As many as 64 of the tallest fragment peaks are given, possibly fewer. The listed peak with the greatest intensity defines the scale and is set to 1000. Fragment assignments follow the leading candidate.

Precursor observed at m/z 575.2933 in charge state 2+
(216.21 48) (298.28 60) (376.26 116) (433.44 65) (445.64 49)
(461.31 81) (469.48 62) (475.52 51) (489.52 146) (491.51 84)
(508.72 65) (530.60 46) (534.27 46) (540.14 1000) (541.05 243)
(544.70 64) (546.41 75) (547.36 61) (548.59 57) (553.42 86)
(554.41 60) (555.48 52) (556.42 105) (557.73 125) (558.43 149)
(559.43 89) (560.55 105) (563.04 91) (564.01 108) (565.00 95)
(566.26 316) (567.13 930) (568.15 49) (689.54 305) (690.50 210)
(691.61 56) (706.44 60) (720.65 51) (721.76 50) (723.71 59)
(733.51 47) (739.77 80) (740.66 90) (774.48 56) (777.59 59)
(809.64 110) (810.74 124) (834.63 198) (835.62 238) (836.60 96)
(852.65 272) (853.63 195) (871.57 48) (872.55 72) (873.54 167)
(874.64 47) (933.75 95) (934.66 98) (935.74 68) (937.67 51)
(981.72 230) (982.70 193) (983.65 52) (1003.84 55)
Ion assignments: y3 +NDK 376.26 | y4 +L 489.52 | y6 +LS 689.54 | y7 +Y 852.65 | y8 +E 981.72 | y8^2 491.51 | y9^2 +P 540.14 | b3 +APE 298.28 | b4 +Y 461.31 | b7 +LSL 774.48 | b9 +ND 1003.84 | y5-H2O 558.43 | y7-H2O 834.63 | y7-NH3 835.62 | b5-H2O 556.42 | b8-NH3 871.57 | a4 433.44 | precursor-H2O^2 566.26 | y7-NH3 13C 836.60
Potential peptides:
1) APEYLSLNDK: 99%
Formula: C51H80N12O18
Precursor error: +0.6 ppm
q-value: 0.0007
Neutral mass: 1148.572 Da
Order taken from the database: L5-S6, N8-D9

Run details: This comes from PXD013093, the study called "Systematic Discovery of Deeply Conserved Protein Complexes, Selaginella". Sample: Selaginella moellendorffii. Enzyme used for proteolysis: trypsin. The experiment used Orbitrap Fusion Lumos as its mass spectrometer. Fragments were measured at unit resolution, so match them within 0.5 m/z.